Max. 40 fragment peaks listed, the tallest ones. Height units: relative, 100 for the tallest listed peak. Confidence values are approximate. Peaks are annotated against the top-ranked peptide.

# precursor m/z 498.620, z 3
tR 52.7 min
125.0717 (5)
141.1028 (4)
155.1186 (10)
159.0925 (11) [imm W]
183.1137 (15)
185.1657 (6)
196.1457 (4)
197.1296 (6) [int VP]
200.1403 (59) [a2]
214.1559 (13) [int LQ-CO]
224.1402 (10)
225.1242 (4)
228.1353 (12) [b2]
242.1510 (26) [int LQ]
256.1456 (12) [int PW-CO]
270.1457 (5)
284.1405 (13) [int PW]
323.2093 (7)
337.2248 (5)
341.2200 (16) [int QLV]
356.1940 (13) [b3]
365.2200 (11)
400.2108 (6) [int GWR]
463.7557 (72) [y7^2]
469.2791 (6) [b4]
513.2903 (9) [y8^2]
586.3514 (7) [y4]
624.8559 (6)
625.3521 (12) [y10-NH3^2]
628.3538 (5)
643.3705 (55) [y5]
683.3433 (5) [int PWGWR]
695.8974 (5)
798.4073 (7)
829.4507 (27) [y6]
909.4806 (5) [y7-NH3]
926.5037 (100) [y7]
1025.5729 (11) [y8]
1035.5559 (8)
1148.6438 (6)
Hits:
1. NLQLVPWGWRPK, near certain, 99%
Elemental formula: C72H108N20O15 | Monoisotopic mass: 1492.8303 Da | Share of listed intensity explained: 80% | Bonds covered: 7 of 11 | Organism: Homo sapiens | Observed mass: 1492.838 Da

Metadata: The analysed material came from Homo sapiens. Fragmentation was carried out by HCD.